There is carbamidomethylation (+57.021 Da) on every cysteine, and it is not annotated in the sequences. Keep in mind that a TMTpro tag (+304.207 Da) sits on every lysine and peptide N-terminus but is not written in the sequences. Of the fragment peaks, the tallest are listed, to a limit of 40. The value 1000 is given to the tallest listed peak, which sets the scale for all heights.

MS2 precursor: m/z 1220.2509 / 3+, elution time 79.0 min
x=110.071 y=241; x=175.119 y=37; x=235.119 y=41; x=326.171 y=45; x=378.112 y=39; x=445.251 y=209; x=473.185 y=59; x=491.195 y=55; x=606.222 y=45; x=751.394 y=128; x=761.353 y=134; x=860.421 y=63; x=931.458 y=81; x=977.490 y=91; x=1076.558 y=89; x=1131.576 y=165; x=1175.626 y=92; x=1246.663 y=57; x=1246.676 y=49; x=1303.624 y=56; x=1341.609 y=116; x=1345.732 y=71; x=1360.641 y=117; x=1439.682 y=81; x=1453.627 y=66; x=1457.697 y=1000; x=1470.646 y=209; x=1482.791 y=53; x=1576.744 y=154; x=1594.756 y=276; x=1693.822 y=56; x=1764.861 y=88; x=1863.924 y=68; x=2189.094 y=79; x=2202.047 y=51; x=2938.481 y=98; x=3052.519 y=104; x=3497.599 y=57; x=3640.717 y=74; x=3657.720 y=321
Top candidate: CFSIDN(-nh3)PGYEPEVVAVHPGGDTVAVGGSDGNVR
Confidence: less likely, 35%
Observed mass: 3657.731 Da
Assignments: 110.071 [Imm-H]; 175.119 [y1]; 235.119 [internal-HP]; 326.171 [internal-PEV]; 445.251 [y4]; 761.353 [y8]; 860.421 [y9]; 931.458 [y10]; 1131.576 [y12]; 1303.624 [y14]; 1341.609 [b9]; 1360.641 [y15]; 1439.682 [y16-H2O]; 1453.627 [b10-NH3]; 1457.697 [y16]; 1470.646 [b10]; 1576.744 [y17-H2O]; 1594.756 [y17]; 1693.822 [y18]; 1764.861 [y19]; 1863.924 [y20]; 2189.094 [y23]; 2202.047 [b17]

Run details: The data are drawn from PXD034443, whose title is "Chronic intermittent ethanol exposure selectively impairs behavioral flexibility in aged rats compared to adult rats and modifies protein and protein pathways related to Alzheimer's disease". Derived from Rattus norvegicus. Recorded for this sample: material: hippocampus; time: aged (70 weeks old at start); tmt mix: ethanol gavage and water gavage rats; fraction: 18. The sample was digested using trypsin. Mass spectrometer used: Q Exactive HF.